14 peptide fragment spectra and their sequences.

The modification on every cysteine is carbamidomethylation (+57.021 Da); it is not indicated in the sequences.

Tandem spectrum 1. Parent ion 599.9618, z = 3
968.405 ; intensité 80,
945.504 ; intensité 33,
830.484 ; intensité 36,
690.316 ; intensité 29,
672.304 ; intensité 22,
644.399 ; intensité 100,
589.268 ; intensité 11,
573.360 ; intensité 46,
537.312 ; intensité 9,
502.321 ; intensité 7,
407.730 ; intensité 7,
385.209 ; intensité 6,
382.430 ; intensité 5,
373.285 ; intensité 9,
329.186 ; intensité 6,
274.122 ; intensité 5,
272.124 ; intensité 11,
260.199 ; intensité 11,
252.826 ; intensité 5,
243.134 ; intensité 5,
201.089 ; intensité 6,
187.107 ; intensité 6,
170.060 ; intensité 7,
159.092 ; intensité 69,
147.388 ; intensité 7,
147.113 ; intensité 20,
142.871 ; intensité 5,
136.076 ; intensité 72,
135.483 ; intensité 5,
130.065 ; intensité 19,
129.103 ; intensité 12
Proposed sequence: KAEEMTYDWAAELLK - 99%
Mods: none
Peaks accounted for:
129.103 y1-H2O
136.076 imm. Y
147.113 y1
159.092 imm. W
201.089 int(AE)
243.134 int(EL)
260.199 y2
272.124 int(AAE)
329.186 b3
373.285 y3
385.209 int(AAEL)
502.321 y4
573.360 y5
589.268 b5
644.399 y6
672.304 b6-H2O
690.316 b6
830.484 y7
945.504 y8
968.405 b8

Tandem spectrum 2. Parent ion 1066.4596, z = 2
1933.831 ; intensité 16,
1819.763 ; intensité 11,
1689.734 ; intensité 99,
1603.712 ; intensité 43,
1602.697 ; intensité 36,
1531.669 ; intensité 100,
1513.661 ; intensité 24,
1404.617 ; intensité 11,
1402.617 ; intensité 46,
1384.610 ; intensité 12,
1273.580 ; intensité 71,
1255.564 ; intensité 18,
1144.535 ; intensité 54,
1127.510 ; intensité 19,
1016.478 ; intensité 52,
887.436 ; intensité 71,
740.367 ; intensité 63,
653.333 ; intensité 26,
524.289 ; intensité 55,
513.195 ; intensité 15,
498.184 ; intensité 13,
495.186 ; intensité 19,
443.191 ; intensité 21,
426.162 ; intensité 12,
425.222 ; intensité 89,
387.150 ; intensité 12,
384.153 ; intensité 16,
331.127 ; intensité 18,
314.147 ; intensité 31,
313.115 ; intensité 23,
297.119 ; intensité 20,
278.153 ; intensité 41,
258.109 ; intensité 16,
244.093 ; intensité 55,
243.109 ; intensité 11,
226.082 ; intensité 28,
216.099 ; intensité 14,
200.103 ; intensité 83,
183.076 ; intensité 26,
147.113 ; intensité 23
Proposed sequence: AQNESAEEEQEFSEVFMK - 99%
Mods: none
Peaks accounted for:
147.113 y1
183.076 b2-NH3
200.103 b2
216.099 int(NE-CO)
226.082 int(NE-H2O)
243.109 int(QN)
244.093 int(NE)
258.109 int(EQ)
278.153 y2
297.119 b3-NH3
313.115 int(NES-H2O)
314.147 b3
331.127 int(NES)
387.150 int(EEQ)
425.222 y3
426.162 b4-NH3
443.191 b4
513.195 b5-NH3
524.289 y4
653.333 y5
740.367 y6
887.436 y7
1016.478 y8
1127.510 y9-NH3
1144.535 y9
1255.564 y10-H2O
1273.580 y10
1384.610 y11-H2O
1402.617 y11
1513.661 y12-H2O
1531.669 y12
1602.697 y13
1603.712 y13+i
1689.734 y14

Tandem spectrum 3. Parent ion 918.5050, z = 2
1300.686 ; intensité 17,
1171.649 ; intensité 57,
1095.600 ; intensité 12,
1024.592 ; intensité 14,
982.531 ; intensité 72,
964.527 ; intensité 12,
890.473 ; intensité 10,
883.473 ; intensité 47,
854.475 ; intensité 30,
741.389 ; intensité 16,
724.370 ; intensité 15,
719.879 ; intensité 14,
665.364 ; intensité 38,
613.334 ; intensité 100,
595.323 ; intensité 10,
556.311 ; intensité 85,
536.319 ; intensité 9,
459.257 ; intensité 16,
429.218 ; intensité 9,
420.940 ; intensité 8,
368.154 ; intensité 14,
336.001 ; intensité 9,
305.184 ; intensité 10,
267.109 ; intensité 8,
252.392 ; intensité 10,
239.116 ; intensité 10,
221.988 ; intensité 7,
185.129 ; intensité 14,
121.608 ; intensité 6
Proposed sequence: LALTHEFAVIQGPPGTGK - 99%
Mods: none
Peaks accounted for:
185.129 b2
239.116 int(TH)
267.109 int(HE)
305.184 y3
368.154 int(THE)
459.257 y5
536.319 b5
556.311 y6
595.323 y7-H2O
613.334 y7
665.364 b6
724.370 y8-NH3
741.389 y8
854.475 y9
883.473 b8
964.527 b9-H2O
982.531 b9
1024.592 y11
1171.649 y12
1300.686 y13

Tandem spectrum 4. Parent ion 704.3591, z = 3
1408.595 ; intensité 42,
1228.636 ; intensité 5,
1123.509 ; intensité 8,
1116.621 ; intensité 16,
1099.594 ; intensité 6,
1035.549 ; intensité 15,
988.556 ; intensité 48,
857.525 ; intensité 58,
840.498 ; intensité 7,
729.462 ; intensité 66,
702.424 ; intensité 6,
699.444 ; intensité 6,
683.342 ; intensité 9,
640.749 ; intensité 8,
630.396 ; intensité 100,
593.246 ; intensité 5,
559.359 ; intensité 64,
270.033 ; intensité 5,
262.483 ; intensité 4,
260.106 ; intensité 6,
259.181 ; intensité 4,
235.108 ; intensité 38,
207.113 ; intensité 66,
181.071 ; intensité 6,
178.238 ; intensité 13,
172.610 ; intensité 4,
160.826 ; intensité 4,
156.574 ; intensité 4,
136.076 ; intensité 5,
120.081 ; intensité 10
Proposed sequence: SFVDSAM(ox)LQQMQVAGLLTR - 90%
Mods: oxidation on M7
Peaks accounted for:
120.081 imm. F
207.113 a2
235.108 b2
260.106 int(QM)
559.359 y5
630.396 y6
729.462 y7
840.498 y8-NH3
857.525 y8
988.556 y9
1099.594 y10-NH3
1116.621 y10
1123.509 b10

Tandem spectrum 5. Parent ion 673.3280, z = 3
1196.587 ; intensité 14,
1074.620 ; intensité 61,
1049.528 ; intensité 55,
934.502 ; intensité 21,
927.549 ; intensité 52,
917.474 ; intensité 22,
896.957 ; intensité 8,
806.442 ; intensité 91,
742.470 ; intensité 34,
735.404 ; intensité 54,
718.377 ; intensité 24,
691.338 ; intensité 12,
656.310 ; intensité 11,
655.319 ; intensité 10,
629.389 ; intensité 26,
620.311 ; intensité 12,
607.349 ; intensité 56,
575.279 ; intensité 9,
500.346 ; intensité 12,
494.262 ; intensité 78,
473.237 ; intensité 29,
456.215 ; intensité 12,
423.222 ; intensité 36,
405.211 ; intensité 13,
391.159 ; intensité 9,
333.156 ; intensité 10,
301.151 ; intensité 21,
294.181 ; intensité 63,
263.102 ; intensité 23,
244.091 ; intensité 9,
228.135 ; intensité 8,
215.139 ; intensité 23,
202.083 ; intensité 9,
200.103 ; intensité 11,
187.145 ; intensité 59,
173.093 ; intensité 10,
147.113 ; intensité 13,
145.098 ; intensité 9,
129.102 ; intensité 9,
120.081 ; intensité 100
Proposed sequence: ATSNVFAMFDQAQIAEFK - 99%
Mods: none
Peaks accounted for:
120.081 imm. F
129.102 y1-H2O
145.098 a2
147.113 y1
173.093 b2
200.103 int(QA)
202.083 int(SN)
244.091 int(DQ)
263.102 int(FD)
294.181 y2
301.151 int(SNV)
391.159 int(FDQ)
405.211 y3-H2O
423.222 y3
456.215 b5-NH3
473.237 b5
494.262 y4
607.349 y5
620.311 b6
655.319 y11-H2O²⁺
691.338 b7
718.377 y6-NH3
735.404 y6
806.442 y7
917.474 y8-NH3
934.502 y8
1049.528 y9
1196.587 y10

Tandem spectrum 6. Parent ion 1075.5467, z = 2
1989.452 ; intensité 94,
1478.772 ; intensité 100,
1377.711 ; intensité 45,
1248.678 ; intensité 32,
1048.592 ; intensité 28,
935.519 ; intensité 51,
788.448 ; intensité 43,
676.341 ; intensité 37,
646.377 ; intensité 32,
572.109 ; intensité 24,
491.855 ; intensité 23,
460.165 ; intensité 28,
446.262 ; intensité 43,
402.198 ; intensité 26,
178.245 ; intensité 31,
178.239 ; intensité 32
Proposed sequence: VNSEELTEAELFAATVADIK - 90%
Mods: none
Peaks accounted for:
446.262 y4
460.165 int(NSEE)
646.377 y6
788.448 y8
935.519 y9
1048.592 y10
1248.678 y12
1377.711 y13
1478.772 y14

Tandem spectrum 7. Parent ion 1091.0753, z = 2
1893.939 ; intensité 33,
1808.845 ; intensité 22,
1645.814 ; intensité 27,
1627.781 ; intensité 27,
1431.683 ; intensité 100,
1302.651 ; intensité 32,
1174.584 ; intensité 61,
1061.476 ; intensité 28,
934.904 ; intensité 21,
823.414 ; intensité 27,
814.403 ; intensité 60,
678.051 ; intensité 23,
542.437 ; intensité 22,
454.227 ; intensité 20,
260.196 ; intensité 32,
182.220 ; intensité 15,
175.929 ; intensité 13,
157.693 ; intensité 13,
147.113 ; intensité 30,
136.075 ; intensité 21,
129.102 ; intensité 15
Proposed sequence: SLFDDRPTEIQELTYIIK - 90%
Mods: none
Peaks accounted for:
129.102 y1-H2O
136.075 imm. Y
147.113 y1
260.196 y2
814.403 b14-H2O²⁺
823.414 b14²⁺
1061.476 b9
1174.584 b10
1302.651 b11
1431.683 b12
1627.781 b14-H2O
1645.814 b14
1808.845 b15

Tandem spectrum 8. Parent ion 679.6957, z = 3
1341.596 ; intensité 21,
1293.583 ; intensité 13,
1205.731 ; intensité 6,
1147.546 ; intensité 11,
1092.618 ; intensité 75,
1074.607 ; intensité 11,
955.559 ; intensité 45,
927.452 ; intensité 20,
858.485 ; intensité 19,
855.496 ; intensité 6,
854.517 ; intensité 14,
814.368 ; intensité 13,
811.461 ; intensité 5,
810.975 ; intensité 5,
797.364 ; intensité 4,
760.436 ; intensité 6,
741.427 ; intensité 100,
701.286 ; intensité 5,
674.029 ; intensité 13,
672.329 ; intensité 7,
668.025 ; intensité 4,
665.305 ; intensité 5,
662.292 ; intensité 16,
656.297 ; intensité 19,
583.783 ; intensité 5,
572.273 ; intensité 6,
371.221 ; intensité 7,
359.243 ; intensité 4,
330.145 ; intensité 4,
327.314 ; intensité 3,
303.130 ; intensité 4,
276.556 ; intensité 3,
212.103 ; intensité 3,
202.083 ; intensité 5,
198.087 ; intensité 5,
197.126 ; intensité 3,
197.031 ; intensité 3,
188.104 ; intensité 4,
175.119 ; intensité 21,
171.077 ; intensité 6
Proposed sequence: QSSNTSNLIHTIPNIIER - 90%
Mods: none
Peaks accounted for:
175.119 y1
188.104 a2
198.087 b2-H2O
202.083 int(SN)
212.103 int(PN)
303.130 b3
371.221 y6²⁺
583.783 b11-NH3²⁺
674.029 p-NH3³⁺
701.286 b7-H2O
741.427 y6
760.436 y13²⁺
814.368 b8-H2O
854.517 y7
927.452 b9-H2O
955.559 y8
1074.607 y9-H2O
1092.618 y9

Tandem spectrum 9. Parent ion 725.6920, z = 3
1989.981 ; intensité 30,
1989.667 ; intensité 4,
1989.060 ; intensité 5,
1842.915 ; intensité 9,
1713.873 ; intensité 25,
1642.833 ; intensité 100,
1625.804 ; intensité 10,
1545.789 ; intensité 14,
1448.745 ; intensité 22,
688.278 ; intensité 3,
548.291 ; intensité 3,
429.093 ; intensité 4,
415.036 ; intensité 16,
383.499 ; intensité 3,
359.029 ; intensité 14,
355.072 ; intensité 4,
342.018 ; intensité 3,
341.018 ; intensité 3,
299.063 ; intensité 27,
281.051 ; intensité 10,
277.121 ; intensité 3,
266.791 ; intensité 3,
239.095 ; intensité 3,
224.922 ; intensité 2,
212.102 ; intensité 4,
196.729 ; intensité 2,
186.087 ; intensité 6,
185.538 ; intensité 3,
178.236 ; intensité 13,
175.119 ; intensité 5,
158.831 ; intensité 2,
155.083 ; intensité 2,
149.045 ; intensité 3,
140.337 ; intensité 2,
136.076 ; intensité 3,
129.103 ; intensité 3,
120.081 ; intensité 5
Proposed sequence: GQFEAPPPPRFDLAANYER - 90%
Mods: none
Peaks accounted for:
120.081 imm. F
136.076 imm. Y
175.119 y1
186.087 b2
277.121 int(FE)
1545.789 y13
1625.804 y14-NH3
1642.833 y14
1713.873 y15
1842.915 y16
1989.981 y17

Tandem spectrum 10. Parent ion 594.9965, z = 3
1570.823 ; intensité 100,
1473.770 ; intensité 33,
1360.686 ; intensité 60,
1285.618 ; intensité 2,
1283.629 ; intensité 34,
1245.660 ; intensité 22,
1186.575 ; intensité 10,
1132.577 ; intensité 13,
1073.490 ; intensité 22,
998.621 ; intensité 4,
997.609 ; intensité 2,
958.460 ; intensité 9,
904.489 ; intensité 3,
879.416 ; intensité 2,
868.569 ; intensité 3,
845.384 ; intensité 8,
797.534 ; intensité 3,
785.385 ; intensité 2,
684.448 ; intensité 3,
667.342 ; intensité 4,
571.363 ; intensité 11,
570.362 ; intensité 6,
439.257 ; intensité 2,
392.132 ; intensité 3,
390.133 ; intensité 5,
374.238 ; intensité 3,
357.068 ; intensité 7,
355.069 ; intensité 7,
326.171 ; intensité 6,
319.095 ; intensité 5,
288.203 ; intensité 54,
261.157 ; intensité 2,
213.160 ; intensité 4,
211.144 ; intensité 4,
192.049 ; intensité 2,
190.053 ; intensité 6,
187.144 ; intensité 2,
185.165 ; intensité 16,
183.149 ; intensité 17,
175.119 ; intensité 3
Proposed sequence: LVPIDIPRPDYTDIR - 99%
Mods: none
Peaks accounted for:
175.119 y1
183.149 int(PI-CO)
185.165 a2
211.144 int(PI)
213.160 b2
288.203 y2
326.171 int(PID)
439.257 int(PIDI)
667.342 y5
879.416 y7
1132.577 y9
1245.660 y10
1360.686 y11
1473.770 y12
1570.823 y13

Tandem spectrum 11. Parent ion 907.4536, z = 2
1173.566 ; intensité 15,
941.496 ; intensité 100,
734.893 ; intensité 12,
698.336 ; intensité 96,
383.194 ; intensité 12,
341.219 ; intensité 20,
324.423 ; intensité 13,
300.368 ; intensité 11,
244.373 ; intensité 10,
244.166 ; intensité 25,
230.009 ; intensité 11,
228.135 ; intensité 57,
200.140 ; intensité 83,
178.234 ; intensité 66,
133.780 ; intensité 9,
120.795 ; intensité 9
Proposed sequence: NILGNETMPGLDLSDPK - 90%
Mods: none
Peaks accounted for:
200.140 a2
228.135 b2
244.166 y2
341.219 b3
383.194 int(PGLD)
941.496 y9

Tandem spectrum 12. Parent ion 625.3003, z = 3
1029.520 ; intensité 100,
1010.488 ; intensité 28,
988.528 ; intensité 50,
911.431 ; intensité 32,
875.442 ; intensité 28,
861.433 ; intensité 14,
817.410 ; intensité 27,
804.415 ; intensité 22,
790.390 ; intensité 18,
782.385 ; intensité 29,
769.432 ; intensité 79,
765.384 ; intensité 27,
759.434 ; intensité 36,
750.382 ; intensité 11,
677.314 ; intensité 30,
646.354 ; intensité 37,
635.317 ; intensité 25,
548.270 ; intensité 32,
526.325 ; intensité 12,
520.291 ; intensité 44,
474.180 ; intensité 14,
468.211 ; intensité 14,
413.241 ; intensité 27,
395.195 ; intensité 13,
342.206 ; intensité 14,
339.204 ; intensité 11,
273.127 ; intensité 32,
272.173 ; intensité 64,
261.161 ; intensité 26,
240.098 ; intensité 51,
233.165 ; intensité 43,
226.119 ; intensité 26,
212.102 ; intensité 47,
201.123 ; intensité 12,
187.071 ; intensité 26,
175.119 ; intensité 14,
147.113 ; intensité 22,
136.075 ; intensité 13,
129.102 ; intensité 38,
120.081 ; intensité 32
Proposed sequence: (ac)-MVVSEEQPAAIEGDAASK - 90%
Mods: acetylation on the N-terminus
Peaks accounted for:
129.102 y1-H2O
147.113 y1
273.127 b2
474.180 int(SEEQ)
548.270 y6
677.314 y7
790.390 y8
861.433 y9
1029.520 y11

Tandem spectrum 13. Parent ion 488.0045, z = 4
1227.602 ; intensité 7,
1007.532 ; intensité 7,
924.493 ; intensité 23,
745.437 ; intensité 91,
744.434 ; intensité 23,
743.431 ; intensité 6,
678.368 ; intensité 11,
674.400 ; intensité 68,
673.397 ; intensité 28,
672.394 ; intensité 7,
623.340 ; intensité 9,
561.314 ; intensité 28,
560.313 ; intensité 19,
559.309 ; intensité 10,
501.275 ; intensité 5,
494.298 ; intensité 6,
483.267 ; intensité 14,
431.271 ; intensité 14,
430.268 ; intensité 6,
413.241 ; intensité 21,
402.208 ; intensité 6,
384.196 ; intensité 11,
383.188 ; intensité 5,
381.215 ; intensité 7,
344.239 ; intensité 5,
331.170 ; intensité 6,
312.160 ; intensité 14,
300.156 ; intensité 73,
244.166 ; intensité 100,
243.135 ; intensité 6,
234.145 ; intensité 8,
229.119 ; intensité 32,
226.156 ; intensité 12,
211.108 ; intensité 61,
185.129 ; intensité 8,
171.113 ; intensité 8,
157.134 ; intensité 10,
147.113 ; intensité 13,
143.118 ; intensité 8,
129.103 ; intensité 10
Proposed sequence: RLTHSTIDTSDVELFSK - 90%
Mods: none
Peaks accounted for:
129.103 y1-H2O
147.113 y1
234.145 y2
381.215 y3
494.298 y4
623.340 y5
678.368 b6-H2O
924.493 b8
1007.532 b9-H2O
1227.602 b11

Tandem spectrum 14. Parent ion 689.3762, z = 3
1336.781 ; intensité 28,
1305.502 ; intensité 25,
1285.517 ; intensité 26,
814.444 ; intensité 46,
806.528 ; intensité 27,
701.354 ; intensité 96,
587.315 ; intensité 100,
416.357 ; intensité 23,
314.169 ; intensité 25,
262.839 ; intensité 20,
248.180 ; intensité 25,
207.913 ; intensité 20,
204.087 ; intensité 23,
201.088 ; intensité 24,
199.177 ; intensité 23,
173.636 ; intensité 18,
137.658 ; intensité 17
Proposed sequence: EAISNPLTIAELLNPSQQK - 90%
Mods: none
Peaks accounted for:
201.088 b2
314.169 b3
587.315 y5
701.354 y6
814.444 y7

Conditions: The study's record names Spodoptera frugiperda and Trichoplusia ni. Digestion of the proteins employed trypsin. Where isotope peaks gave a fragment's charge, it was converted to its singly charged m/z.